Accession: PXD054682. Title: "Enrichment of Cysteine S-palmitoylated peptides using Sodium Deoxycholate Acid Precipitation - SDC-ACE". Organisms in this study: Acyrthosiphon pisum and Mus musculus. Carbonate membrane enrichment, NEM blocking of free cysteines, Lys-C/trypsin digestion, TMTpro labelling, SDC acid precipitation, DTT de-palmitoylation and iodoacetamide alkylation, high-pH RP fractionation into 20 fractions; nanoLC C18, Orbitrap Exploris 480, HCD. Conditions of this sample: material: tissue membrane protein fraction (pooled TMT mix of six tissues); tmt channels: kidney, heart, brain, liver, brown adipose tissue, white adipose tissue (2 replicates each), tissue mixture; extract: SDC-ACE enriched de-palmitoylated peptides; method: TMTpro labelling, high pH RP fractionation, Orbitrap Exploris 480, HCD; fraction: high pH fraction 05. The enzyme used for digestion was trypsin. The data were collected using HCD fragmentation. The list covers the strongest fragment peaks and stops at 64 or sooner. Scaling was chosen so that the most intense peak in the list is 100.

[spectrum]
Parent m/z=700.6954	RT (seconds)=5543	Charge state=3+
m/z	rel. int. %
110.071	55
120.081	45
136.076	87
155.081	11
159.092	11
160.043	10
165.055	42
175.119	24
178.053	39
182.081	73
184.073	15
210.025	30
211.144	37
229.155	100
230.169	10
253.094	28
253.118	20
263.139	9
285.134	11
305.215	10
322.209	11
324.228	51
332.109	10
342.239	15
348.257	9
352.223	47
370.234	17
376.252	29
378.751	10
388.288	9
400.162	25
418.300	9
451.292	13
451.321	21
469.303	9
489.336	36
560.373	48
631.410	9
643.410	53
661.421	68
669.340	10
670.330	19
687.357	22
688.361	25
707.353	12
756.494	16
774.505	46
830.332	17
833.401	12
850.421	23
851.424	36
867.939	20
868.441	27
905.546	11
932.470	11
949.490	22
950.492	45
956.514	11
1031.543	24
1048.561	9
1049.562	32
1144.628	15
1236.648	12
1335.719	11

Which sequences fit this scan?
  [+304.2071]-AIATLMSDEVFHDIAY (0.99)

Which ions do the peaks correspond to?
y1+ = 182.081 | y2+ = 253.118 | b1+ = 376.252 | b2+ = 489.336 | b3+ = 560.373 | b4+ = 661.421 | b5+ = 774.505 | b6+ = 905.546 | b9+ = 1236.648 | b10+ = 1335.719 | b13++ = 867.939 | b4-H2O+ = 643.410 | b5-H2O+ = 756.494 | a1+ = 348.257 | internal SDE = 332.109 | internal FHD = 400.162 | immonium H = 110.071 | immonium F = 120.081 | immonium Y = 136.076 | cleaved tag = 305.215 | b13++ isotope = 868.441

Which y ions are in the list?
y1 and y2.